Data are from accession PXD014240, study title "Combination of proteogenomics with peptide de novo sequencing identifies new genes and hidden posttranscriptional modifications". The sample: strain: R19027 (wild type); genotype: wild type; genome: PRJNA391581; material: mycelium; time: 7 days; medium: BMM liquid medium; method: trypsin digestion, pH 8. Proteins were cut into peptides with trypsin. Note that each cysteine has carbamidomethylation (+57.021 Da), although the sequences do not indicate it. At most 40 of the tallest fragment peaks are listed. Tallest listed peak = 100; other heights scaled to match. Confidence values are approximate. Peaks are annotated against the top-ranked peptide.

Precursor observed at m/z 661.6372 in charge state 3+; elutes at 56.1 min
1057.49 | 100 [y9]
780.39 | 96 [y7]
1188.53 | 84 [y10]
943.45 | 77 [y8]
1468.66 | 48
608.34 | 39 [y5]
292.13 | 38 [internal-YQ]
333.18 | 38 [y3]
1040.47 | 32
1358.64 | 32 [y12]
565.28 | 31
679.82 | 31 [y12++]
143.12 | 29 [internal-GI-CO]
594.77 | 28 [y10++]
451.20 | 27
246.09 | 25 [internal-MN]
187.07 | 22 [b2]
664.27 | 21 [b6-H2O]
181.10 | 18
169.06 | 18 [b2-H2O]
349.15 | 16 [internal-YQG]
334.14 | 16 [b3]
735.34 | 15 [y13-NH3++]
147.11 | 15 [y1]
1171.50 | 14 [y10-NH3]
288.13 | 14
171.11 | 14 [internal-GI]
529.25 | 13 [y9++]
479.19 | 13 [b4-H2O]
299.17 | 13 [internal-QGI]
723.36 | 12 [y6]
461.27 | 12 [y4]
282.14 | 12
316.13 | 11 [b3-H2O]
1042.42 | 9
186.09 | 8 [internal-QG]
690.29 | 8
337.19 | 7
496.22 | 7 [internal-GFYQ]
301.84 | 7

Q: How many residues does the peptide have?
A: It contains 17 residues.

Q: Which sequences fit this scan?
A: EGFYQGIMNYGDFKGEK
Conf.: confident

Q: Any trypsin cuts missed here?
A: 1, on the C-terminal side of K14.

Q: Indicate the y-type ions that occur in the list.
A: y1, y3, y4, y5, y6, y7, y8, y9, y10 and y12.

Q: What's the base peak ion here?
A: At m/z 1057.49 the ion is y9, which denotes the last 9 residues (NYGDFKGEK), charge 1+.

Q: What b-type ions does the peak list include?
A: b2 and b3.